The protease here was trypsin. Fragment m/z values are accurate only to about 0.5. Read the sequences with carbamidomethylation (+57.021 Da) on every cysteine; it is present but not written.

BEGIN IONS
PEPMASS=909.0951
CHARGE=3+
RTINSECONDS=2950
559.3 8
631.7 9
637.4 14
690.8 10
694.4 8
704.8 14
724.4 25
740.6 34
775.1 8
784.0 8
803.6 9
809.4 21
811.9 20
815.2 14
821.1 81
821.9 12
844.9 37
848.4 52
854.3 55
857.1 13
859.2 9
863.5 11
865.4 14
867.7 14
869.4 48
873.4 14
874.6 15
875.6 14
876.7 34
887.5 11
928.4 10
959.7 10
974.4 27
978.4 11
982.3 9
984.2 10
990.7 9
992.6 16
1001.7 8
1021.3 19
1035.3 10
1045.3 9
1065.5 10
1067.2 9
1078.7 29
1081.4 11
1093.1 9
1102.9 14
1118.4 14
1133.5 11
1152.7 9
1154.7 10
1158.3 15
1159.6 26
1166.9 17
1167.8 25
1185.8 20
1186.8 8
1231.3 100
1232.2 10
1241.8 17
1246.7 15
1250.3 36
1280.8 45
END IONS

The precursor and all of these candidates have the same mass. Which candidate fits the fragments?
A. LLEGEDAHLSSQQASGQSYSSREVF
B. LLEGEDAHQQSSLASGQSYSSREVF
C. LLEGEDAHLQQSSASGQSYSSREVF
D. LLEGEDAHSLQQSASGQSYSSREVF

Answer: A
Matching b and y ions: 25 for A, 21 for B, 23 for C and 22 for D.

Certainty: 0.99
Fragment assignments: {"y(5)": 637.4, "y(6)": 724.4, "y(7)": 887.5, "y(8)": 974.4, "y(10)": 1159.6, "y(11)": 1246.7, "y(16)²⁺": 874.6, "y(19)²⁺": 1035.3, "y(22)²⁺": 1185.8, "y(23)²⁺": 1250.3, "b(8)": 865.4, "b(9)": 978.4, "b(10)": 1065.5, "b(11)": 1152.7, "b(14)²⁺": 740.6, "b(15)²⁺": 784.0, "b(17)²⁺": 876.7, "b(19)²⁺": 1001.7, "b(20)²⁺": 1045.3, "b(22)²⁺": 1166.9, "b(23)²⁺": 1231.3, "b(23)³⁺": 821.1, "b(24)³⁺": 854.3, "b(24)²⁺ or b(12)": 1280.8}